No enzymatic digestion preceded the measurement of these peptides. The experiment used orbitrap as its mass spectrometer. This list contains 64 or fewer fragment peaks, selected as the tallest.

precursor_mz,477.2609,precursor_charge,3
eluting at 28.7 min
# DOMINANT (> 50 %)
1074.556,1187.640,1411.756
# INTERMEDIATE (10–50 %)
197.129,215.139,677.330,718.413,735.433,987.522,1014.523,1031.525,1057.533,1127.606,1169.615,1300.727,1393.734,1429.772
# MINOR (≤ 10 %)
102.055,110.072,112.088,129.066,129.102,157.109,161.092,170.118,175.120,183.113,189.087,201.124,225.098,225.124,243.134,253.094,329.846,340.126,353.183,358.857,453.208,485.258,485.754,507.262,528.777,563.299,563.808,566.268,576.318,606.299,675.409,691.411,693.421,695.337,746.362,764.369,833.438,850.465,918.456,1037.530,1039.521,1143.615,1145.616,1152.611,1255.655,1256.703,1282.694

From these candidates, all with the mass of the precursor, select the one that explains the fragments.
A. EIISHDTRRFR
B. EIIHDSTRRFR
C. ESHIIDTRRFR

A, that is, EIISHDTRRFR. Matched b and y fragment ions: 10 for A, 8 for B and 6 for C.

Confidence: 99%
Annotation: {"1187.640": "y9", "1074.556": "y8", "735.433": "y5", "215.139": "a2", "1057.533": "y8-NH3", "1429.772": "precursor", "718.413": "y5-NH3", "987.522": "y7", "1300.727": "y10", "677.330": "b6-H2O", "528.777": "y8-H2O++", "243.134": "b2", "850.465": "y6", "175.120": "y1", "358.857": "y8+++", "157.109": "y1-H2O", "485.754": "y7-NH3++", "102.055": "a1", "1255.655": "b10", "340.126": "internal SHD", "453.208": "internal ISHD", "833.438": "y6-NH3", "225.124": "b2-H2O", "201.124": "internal IS", "110.072": "Imm-H", "695.337": "b6", "253.094": "internal HD", "183.113": "internal IS-H2O", "225.098": "internal SH", "485.258": "y7-H2O++", "112.088": "Imm-R-NH3"}